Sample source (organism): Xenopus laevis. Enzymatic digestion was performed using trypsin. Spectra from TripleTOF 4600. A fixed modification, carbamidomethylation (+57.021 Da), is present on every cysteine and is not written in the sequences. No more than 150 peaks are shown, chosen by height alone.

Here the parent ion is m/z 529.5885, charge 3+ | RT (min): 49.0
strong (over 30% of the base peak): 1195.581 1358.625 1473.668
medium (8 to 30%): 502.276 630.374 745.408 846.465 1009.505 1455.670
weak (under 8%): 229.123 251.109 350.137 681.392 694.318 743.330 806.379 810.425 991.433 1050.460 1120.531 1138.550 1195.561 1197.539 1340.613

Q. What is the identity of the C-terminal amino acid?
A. R (arginine).

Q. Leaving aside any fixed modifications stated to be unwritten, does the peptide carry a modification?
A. Nope.

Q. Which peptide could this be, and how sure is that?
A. IDYGEYTDKNNVR
Assignment confidence: secure

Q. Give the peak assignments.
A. 502.276 y4, 630.374 y5, 745.408 y6, 1009.505 y8, 1138.550 y9, 1195.561 y10, 1358.625 y11, 1473.668 y12, 229.123 b2, 1120.531 y9-H2O, 1340.613 y11-H2O, 1455.670 y12-H2O, 350.137 int YGE